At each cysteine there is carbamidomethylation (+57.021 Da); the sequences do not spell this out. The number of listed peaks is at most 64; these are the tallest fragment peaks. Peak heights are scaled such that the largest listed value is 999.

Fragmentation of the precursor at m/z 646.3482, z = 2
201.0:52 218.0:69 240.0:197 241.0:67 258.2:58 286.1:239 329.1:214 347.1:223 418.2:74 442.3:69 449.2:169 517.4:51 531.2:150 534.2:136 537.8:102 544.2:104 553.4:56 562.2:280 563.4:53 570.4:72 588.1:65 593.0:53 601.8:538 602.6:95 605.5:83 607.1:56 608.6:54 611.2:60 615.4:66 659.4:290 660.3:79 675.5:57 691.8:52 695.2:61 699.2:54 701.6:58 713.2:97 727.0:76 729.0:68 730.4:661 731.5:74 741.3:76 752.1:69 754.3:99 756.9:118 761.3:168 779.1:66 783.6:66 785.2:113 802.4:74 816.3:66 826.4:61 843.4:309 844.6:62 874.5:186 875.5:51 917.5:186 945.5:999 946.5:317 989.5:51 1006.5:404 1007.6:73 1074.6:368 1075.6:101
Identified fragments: {"218.0": "y2 +QA", "347.1": "y3 +E", "418.2": "y4 +A", "531.2": "y5 +L", "659.4": "y6 +K", "730.4": "y7 +A", "843.4": "y8 +L", "1006.5": "y9 +Y", "553.4": "y10^2 +V", "286.1": "b3 +DAV", "449.2": "b4 +Y", "562.2": "b5 +L", "761.3": "b7 +AK", "874.5": "b8 +L", "945.5": "b9 +A", "1074.6": "b10 +E", "537.8": "b10^2", "601.8": "b11^2 +Q", "201.0": "y2-NH3", "329.1": "y3-H2O", "826.4": "y8-NH3", "989.5": "y9-NH3", "544.2": "b5-H2O", "615.4": "b6-H2O", "258.2": "a3", "534.2": "a5", "917.5": "a9", "563.4": "b5+i", "660.3": "y6+i", "731.5": "y7+i", "844.6": "y8+i", "875.5": "b8+i", "946.5": "b9+i", "1007.6": "y9+i", "1075.6": "b10+i"}
ID: DAVYLAKLAEQA (very strong)
Molecular formula: C58H94N14O19 | Precursor mass error: -0.1 ppm | Intensity explained: 76% | Bonds covered: 10 of 11 | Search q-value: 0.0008 | From protein: Checkpoint signal transducer rad24 (rad24, P42656) | Position in protein: 8-19 | Protein's organism: Schizosaccharomyces pombe | Precursor neutral mass: 1290.682 Da | Order not fixed by the main ion series: D1-A2

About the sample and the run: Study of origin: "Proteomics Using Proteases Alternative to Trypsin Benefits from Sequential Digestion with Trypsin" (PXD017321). Derived from Schizosaccharomyces pombe OY26. Conditions of this sample: strain: oy26; material: whole cell lysate; extract: in-gel digest with AspN. Digest: Asp-N. Setup: LTQ Orbitrap Elite, CID. Fragment tolerance: 0.5 m/z.